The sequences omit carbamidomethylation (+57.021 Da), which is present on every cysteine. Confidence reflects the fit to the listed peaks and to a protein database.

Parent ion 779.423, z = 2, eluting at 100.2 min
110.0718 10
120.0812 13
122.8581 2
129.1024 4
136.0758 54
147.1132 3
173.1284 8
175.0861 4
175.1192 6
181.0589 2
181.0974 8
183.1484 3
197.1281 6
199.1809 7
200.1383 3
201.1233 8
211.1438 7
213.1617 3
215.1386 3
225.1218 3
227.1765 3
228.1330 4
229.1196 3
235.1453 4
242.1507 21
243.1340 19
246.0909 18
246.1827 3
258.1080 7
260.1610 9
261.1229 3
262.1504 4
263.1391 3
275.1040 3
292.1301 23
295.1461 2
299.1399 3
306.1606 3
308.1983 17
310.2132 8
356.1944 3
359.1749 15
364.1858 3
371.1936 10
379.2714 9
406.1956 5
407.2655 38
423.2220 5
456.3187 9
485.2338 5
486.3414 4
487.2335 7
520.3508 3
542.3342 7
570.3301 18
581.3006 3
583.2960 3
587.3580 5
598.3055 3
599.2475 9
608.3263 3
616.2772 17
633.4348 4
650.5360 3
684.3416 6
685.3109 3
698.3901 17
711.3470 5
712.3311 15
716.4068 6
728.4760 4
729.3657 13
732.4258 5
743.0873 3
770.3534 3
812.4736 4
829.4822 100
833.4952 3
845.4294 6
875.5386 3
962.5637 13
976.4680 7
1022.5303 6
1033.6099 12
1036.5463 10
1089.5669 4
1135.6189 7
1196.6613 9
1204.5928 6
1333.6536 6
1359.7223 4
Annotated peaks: y2 +QL at 260.1610, y3 +Y at 423.2220, y6 +PLV at 732.4258, y7 +P at 829.4822, b2 +MN at 246.0909, b3 +L at 359.1749, b4 +Q at 487.2335, b5 +E at 616.2772, b6 +I at 729.3657, b9 +PPL at 1036.5463, b10 +V at 1135.6189, y2-H2O at 242.1507, y2-NH3 at 243.1340, y3-NH3 at 406.1956, b5-NH3 at 599.2475, b6-H2O at 711.3470, b6-NH3 at 712.3311, internal IPP at 308.1983, internal PLV at 310.2132, internal NLQ at 356.1944, internal LQE at 371.1936, internal PPLV at 407.2655, internal NLQE at 485.2338, internal PPLVY at 570.3301, internal PPLVYQ at 698.3901, Y immonium at 136.0758
Potential peptides:
1) MNLQEIPPLVYQL, 0.99
Modifications: none
Bond coverage: 9 of 12
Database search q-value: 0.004
Protein: Fanconi anemia group I protein (FANCI, Q9NVI1)
Protein positions: 205-217
Organism: Homo sapiens
Peptide ends: one end was not made by the enzyme

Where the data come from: The sample analysed here came from Homo sapiens. Sample details: material: cells; extract: anti-Flag immunoprecipitation. Peptides were generated by digestion with trypsin. MS instrument: Q Exactive HF | fragmentation: HCD.